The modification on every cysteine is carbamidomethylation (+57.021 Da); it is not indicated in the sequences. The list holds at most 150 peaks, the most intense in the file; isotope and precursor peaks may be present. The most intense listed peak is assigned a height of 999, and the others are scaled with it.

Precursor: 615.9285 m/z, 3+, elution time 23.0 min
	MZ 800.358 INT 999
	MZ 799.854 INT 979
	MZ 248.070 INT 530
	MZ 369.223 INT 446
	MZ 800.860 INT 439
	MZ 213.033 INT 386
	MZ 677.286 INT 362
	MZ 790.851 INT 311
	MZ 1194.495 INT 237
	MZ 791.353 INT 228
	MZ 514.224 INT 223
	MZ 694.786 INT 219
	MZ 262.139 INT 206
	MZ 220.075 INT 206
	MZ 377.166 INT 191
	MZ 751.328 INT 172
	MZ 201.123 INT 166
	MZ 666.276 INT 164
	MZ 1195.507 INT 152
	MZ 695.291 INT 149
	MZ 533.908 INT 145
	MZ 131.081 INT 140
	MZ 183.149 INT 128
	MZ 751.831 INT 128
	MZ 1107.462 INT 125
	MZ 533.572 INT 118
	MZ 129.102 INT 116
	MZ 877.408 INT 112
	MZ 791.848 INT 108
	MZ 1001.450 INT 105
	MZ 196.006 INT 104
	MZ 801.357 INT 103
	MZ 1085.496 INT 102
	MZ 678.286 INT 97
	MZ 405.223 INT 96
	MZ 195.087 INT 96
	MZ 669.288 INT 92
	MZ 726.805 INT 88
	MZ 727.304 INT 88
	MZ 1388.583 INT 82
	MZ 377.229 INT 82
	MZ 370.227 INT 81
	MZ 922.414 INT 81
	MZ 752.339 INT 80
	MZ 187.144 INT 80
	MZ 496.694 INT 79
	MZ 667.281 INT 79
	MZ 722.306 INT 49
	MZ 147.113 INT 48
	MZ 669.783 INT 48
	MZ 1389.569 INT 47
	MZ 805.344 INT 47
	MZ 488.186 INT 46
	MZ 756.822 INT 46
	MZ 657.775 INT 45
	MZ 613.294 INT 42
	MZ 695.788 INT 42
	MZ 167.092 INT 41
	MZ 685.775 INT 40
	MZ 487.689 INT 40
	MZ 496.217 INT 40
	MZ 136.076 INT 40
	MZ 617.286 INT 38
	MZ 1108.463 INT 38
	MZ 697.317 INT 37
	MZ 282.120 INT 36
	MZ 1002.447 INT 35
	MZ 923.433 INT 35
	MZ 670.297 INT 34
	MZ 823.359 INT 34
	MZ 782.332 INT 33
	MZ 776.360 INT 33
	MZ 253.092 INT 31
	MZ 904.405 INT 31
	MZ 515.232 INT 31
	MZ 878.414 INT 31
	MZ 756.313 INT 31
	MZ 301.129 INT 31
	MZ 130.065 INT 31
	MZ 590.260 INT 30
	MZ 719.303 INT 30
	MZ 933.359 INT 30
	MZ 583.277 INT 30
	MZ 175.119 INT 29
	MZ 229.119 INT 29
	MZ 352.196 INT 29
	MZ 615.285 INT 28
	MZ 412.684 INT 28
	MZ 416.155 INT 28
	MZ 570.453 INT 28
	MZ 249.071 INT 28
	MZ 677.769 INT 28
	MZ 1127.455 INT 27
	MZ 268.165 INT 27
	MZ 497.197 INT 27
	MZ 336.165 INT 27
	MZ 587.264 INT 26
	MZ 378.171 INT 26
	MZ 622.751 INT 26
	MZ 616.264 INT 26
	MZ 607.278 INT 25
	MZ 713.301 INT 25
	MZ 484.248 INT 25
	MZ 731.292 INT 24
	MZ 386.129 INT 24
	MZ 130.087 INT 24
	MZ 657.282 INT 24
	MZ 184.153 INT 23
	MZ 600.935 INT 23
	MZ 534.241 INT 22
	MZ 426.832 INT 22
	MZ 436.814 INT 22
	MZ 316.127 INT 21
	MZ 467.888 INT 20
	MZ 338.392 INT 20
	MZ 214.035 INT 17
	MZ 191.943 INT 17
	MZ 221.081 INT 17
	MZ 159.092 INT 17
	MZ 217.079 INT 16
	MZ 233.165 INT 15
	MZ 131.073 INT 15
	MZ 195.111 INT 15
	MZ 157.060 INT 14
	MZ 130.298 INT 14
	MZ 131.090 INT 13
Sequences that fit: {"SCPLGHSDDTVYHDDK": "99%"}
Calculated monoisotopic mass: 1844.7635 Da; Precursor error: +0.1 ppm; Share of listed intensity explained: 68%; Bonds covered: 13 of 15; Protein match: Leucine-rich repeat flightless-interacting protein 1 (LRRFIP1, Q32MZ4); Protein positions: 440-455; Neutral mass: 1844.764 Da; Stretches of unproven order: S1-C2
Assignments: y1 (147.113), y2 (262.139), y3 (377.166), y4 (514.224), y5 (677.286), y6 (776.360), y7 (877.408), y9 (1107.462), y10 (1194.495), y11^2 (666.276), y12 (1388.583), y12^2 (694.786), y13^2 (751.328), y14^2 (799.854), y14^3 (533.572), b2 (248.070), y1-H2O (129.102), y1-NH3 (130.087), y4-H2O (496.217), y11-H2O^2 (657.282), y12-H2O^2 (685.775), y14-H2O^2 (790.851), b12-H2O^2 (657.775), a2 (220.075), internal GH-CO (167.092), internal GH (195.087), internal TV (201.123), internal HD (253.092), internal PLG (268.165), internal GHS (282.120), internal YH (301.129), internal PLGH (405.223), internal YHD (416.155), internal PLGHSD (607.278), imm(Y) (136.076), a2 13C (221.081), b2 13C (249.071), y3 13C (378.171), y4 13C (515.232), y14^3 13C (533.908), y14^3 13C2 (534.241), y5 13C (678.286), y12^2 13C (695.291), y12^2 13C2 (695.788), y13^2 13C (751.831), y13^2 13C2 (752.339), y14-H2O^2 13C (791.353), y14-H2O^2 13C2 (791.848), y14^2 13C (800.358), y14^2 13C2 (800.860), y14^2 13C3 (801.357), y7 13C (878.414), y9 13C (1108.463), y10 13C (1195.507)

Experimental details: Organism of origin: Homo sapiens. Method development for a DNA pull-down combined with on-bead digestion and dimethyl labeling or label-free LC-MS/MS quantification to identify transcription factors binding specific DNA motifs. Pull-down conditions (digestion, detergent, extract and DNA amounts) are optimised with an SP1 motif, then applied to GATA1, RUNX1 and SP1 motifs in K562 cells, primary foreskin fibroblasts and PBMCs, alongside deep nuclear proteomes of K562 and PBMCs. Experimental condition: material: peripheral blood mononuclear cell nuclear extract; treatment: none (nuclear proteome); extract: nuclear extract, FASP digest; method: label-free, SAX fractionation; fraction: SAX pH 5. How were the ions fragmented? By HCD.